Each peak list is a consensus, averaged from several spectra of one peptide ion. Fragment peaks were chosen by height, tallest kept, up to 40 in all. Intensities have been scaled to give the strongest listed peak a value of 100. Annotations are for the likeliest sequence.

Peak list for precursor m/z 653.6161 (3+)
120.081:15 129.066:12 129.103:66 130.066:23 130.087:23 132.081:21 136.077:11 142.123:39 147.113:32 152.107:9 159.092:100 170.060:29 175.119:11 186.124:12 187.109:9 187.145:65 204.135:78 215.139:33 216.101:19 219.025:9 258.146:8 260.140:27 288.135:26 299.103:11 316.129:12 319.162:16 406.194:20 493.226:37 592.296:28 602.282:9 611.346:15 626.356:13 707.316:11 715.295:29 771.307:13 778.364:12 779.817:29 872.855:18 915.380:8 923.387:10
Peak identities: immonium W 159.092; y2 204.135; y1-H2O 129.103; a2 187.145; y5 493.226; b2 215.139; y1 147.113; y14 2+ 715.295; y15 2+ 779.817; y6 592.296; y6-NH3 2+ 288.135; y1-NH3 130.087; y4 406.194; SQ internal 216.101; y16 2+ 872.855; y3 319.162; y15-NH3 2+ 771.307; y8 778.364; y2-H2O 186.124; WE internal 316.129; y7 707.316; y17 2+ 923.387; y2-NH3 187.109
Peptide: ITWEGSQNQDADVSSDGK + a sodium ion in place of a proton (+21.982 Da) (site open) [0.99]
Species: Escherichia coli

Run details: The sample analysed here came from Escherichia coli. MS/MS fragmentation: HCD.